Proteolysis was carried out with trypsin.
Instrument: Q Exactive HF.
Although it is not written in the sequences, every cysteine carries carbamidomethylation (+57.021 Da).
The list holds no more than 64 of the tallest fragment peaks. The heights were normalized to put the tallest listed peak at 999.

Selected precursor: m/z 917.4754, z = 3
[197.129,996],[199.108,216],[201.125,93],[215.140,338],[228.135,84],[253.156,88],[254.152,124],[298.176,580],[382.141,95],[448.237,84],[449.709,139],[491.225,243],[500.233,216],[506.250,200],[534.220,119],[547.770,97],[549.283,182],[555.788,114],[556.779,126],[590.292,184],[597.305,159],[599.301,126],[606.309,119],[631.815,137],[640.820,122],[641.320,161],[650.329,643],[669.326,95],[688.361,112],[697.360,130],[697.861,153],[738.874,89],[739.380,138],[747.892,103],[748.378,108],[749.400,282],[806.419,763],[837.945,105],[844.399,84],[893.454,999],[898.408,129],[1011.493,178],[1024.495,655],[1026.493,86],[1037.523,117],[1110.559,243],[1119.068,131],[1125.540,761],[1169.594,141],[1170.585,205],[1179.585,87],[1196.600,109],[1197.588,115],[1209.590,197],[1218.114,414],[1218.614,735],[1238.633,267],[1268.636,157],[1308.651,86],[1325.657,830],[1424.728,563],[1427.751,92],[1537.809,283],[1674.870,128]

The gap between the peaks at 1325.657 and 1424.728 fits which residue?
Delta = 99.071; match: valine (V) (residue mass 99.068).

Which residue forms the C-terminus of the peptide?
R (arginine).

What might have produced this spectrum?
1. LTTPTYGDLNHLVSLTMSGVTTCLR | 99%

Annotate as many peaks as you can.
893.454,y8
197.129,b2-H2O
1325.657,y12
806.419,y7
1125.540,y10
1218.614,y22++ 13C
1024.495,y9
650.329,y5
298.176,b3-H2O
1424.728,y13
1218.114,y22++
215.140,b2
1537.809,y14
749.400,y6
1238.633,y11
1110.559,y20-NH3++
199.108,int. TP
1209.590,y22-NH3++
549.283,y4
1268.636,y23++
1169.594,y21++
1119.068,y20++
1674.870,y15
534.220,int. PTYGD
1037.523,y19++
748.378,b14-NH3++
837.945,y15++
747.892,b14-H2O++
201.125,int. SL
1308.651,b12-H2O
448.237,y3
228.135,int. LN

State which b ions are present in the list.
b2.